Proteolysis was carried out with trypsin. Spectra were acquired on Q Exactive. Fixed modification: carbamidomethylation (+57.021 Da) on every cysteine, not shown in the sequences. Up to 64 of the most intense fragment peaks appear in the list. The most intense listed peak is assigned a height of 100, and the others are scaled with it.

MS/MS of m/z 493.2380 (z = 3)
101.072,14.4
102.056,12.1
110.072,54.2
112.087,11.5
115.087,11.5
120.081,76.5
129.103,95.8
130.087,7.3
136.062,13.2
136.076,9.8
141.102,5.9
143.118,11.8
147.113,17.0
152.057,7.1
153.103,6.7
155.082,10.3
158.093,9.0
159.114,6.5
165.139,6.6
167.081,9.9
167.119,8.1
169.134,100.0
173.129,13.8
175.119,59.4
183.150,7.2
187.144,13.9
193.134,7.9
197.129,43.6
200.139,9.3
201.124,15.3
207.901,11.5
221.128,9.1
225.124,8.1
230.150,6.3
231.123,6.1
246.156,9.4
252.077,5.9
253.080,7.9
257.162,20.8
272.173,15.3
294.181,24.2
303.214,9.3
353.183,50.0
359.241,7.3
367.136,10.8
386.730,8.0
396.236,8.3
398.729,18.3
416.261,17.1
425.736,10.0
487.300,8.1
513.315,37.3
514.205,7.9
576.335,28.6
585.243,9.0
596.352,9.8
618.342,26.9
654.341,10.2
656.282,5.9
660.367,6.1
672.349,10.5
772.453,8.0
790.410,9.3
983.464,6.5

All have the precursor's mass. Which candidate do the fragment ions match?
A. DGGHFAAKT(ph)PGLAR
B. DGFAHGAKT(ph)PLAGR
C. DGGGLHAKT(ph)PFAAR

The answer is A.

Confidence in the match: very high
Labelled peaks:
imm H: 110.072
imm R-NH3: 112.087
imm F: 120.081
y1-NH3: 158.093
y1: 175.119
y2: 246.156
y5++: 257.162
y3: 359.241
b4: 367.136
y4: 416.261
y5: 513.315
b5: 514.205
b6: 585.243
y6-H3PO4: 596.352
b7: 656.282